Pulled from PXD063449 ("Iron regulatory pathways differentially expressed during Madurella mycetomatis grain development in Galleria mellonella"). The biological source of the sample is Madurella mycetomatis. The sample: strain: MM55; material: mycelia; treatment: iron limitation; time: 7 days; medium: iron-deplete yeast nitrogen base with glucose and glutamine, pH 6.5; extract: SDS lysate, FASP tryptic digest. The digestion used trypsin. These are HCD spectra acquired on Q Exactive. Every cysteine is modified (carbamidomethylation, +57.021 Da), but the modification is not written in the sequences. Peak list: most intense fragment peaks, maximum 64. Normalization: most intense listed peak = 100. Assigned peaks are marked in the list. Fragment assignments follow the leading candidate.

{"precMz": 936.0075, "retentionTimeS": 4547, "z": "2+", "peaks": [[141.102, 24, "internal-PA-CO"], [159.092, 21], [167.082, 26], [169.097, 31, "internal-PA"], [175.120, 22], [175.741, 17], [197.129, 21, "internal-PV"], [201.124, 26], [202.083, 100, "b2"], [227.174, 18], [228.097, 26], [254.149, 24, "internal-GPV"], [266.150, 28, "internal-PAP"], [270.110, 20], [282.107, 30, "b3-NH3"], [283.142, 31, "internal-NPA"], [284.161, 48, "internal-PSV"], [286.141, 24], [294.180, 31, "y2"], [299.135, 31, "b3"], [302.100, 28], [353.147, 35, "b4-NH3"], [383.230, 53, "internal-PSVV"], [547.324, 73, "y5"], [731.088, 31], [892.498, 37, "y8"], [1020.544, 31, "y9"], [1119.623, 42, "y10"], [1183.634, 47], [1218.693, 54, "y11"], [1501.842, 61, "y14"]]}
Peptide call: SNPAPSVVVQTMIGPVFK
Confidence in the match: 99%
PTMs: none | Error: -1.0 ppm | Observed mass: 1870.000 Da